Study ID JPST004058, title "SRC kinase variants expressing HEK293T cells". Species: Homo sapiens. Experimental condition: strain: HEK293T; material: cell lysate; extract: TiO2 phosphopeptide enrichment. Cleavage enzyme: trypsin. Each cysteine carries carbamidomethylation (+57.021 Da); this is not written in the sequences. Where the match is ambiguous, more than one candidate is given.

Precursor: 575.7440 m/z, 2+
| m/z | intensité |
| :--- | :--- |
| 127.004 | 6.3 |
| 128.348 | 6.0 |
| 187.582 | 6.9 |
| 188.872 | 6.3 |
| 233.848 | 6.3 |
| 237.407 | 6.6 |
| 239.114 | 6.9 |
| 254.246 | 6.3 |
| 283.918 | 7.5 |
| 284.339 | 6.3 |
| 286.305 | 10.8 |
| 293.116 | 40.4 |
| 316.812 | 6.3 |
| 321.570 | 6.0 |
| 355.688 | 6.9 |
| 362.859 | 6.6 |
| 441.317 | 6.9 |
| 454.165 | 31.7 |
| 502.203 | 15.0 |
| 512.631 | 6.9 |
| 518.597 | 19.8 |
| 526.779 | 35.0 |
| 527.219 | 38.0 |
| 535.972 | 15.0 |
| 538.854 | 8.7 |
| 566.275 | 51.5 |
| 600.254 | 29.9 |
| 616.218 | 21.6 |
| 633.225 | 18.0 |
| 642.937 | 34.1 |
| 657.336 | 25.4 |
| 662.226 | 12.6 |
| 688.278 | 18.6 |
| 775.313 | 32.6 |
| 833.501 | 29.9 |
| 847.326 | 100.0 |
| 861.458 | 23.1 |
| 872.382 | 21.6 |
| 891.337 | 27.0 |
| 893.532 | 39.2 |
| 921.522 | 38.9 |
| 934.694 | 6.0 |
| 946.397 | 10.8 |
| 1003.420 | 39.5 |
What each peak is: 847.326 is y6 | 946.397 is y7 +V | 1003.420 is y8 +G | 662.226 is b5 | 775.313 is b6 +I
Putative IDs:
1. FGVY(+79.97)DIDNK (confidence 0.99)
Calculated mass: 1149.4744 Da | Intensity explained: 22% | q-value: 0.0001 | Source protein: Copine-3 (CPNE3, O75131) | Residues: 77-85 | Measured neutral mass: 1149.473 Da | Order taken from the database: Y4-D5, D7-K9